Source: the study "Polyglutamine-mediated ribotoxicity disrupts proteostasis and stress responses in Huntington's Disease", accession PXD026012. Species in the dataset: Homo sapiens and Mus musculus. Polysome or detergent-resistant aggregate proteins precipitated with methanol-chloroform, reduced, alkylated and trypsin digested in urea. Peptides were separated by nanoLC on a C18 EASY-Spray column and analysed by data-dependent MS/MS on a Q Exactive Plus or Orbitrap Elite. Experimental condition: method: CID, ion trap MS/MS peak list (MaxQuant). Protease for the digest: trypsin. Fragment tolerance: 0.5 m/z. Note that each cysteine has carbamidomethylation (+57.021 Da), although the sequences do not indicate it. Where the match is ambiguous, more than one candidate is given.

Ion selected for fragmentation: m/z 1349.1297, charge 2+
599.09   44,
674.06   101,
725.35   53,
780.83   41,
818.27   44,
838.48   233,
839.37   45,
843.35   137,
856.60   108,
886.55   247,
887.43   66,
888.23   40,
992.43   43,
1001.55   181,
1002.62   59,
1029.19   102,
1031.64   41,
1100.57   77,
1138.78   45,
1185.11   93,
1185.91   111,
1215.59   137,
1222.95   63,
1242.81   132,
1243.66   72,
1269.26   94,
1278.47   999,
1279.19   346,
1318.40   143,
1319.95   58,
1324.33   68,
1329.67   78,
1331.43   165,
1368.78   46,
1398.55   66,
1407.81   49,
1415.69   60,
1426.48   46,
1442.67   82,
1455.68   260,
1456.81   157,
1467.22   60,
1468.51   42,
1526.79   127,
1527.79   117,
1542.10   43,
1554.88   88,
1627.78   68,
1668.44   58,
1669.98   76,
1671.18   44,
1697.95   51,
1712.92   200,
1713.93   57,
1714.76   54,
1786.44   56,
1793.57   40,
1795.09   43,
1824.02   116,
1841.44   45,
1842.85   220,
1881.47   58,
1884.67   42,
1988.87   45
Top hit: (+43.01)-VWGNVGTVEWADPIEDPDPEVMAK [0.40]
Neutral mass: 2696.245 Da
Labelled peaks:
838.48 → b8-H2O
856.60 → b8
886.55 → y8
887.43 → y8+i
1001.55 → y9
1002.62 → y9+i
1185.11 → y22^2
1242.81 → b11
1269.26 → y23-H2O^2
1278.47 → y23^2
1329.67 → a12
1455.68 → y13
1456.81 → y13+i
1526.79 → y14
1527.79 → y14+i
1712.92 → y15
1713.93 → y15+i
1824.02 → y16-H2O